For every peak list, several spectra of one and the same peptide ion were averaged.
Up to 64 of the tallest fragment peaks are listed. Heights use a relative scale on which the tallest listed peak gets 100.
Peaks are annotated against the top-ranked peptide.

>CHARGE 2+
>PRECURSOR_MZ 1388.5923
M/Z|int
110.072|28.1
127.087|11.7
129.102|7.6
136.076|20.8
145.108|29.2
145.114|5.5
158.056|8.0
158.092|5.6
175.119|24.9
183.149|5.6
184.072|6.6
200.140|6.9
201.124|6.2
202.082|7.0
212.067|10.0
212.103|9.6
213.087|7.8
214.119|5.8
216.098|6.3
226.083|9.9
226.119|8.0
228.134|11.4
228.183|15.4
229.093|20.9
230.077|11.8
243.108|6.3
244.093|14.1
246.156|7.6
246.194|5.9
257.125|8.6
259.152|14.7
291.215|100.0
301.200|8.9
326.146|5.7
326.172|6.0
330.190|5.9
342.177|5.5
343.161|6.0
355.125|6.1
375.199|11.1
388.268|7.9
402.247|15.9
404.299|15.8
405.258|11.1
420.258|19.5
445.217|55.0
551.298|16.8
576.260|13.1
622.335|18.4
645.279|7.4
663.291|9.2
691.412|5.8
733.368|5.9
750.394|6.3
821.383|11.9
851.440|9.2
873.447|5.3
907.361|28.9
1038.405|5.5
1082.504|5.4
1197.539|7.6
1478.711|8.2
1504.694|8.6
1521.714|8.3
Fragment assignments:
y1 +K(+144.10): 291.215
y2 +E: 420.258
y3 +M: 551.298
y4 +A: 622.335
y5 +Q: 750.394
y6 +T: 851.440
y8 +C(+57.02)A: 1082.504
y9 +D: 1197.539
b1 +(+144.10)-N: 259.152
b2 +A: 330.190
b3 +D: 445.217
b4 +M: 576.260
b5 +S: 663.291
b7 +ED: 907.361
b8 +M: 1038.405
y2-H2O: 402.247
y5-NH3: 733.368
b5-H2O: 645.279
int(QD-CO): 216.098
int(QD): 244.093
int(QQ): 257.125
whole tag: 145.108
Proposed peptide: (+144.10)-NADMSEDMQQDAVDC(+57.02)ATQAMEK(+144.10)
Estimated probability: 0.99
Also possible: none
Modified residues: an iTRAQ 4-plex tag on the N-terminus, carbamidomethylation on C15 and an iTRAQ 4-plex tag on K22 | Theoretical neutral mass: 2775.1700 Da | Order not fixed by the main ion series: E6-D7, Q9-V13, C15-A16

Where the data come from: The origin of the sample is Plasmodium falciparum. Method used for fragmentation: HCD.